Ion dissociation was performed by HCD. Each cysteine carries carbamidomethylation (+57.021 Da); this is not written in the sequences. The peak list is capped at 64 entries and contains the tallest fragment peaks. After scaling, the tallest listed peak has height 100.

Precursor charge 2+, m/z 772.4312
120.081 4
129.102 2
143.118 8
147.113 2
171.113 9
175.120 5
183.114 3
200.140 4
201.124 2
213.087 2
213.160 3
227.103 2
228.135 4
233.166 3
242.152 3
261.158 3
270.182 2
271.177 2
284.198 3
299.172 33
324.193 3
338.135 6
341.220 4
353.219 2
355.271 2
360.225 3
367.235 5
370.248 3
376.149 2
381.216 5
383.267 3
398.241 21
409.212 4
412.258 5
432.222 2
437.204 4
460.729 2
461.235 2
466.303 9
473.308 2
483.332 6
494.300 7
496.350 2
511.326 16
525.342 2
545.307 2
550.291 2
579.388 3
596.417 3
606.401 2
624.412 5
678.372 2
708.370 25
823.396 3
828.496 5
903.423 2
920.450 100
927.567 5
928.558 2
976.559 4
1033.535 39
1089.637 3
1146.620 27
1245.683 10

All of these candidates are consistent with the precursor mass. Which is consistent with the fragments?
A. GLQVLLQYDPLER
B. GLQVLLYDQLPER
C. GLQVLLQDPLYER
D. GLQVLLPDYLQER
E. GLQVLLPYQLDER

Candidate D, GLQVLLPDYLQER. Matched ions (b and y): 11 for A, 11 for B, 11 for C, 15 for D and 12 for E.

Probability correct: 99%
Identified fragments: 143.118 [a_2], 171.113 [b_2], 175.120 [y_1], 200.140 [int. QV-CO], 213.087 [int. PD], 213.160 [int. VL], 228.135 [int. QV], 242.152 [int. LQ], 271.177 [a_3], 299.172 [b_3], 341.220 [int. LQV], 370.248 [a_4], 376.149 [int. PDY], 381.216 [b_4-NH3], 398.241 [b_4], 432.222 [y_3], 460.729 [y_7²⁺], 461.235 [y_7²⁺ 13C], 483.332 [a_5], 494.300 [b_5-NH3], 511.326 [b_5], 545.307 [y_4], 596.417 [a_6], 606.401 [b_6-H2O], 624.412 [b_6], 678.372 [y_11-H2O²⁺], 708.370 [y_5], 823.396 [y_6], 903.423 [y_7-NH3], 920.450 [y_7], 1033.535 [y_8], 1146.620 [y_9], 1245.683 [y_10]